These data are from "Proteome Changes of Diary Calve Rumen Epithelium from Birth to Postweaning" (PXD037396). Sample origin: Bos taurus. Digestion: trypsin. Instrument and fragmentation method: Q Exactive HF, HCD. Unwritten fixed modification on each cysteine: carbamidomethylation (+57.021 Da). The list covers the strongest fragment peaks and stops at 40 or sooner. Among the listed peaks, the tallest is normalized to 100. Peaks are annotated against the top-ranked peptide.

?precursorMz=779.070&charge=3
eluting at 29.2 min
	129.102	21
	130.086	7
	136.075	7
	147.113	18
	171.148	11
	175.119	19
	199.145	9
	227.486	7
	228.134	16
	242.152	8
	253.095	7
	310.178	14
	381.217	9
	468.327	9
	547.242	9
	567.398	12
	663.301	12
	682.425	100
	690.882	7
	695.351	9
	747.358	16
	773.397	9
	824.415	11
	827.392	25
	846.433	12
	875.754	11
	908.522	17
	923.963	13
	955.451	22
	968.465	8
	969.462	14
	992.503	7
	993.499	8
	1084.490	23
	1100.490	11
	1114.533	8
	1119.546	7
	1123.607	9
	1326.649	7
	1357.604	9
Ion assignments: [(682.43, "b6"), (827.39, "y14(2+)"), (1084.49, "y9"), (955.45, "y8"), (129.10, "y1-18"), (147.11, "y1"), (908.52, "b8"), (228.13, "VQ internal"), (310.18, "y2"), (567.40, "b5"), (171.15, "VV-28 internal"), (824.42, "y7"), (381.22, "y3"), (468.33, "b4"), (199.15, "VV internal"), (1123.61, "b10"), (773.40, "precursor-17(3+)"), (136.08, "imm(Y)"), (690.88, "b12(2+)"), (130.09, "y1-17"), (1326.65, "y11")]
Best match: RVVIVDPETNKEMSVQEAYK 99%
Mods: none; Chemical formula: C101H167N27O34S; Theoretical neutral mass: 2334.1889 Da; Share of listed intensity explained: 65%; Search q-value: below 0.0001; Organism: Bos taurus; Order taken from the database: R1-I4, P7-E8, S14-E17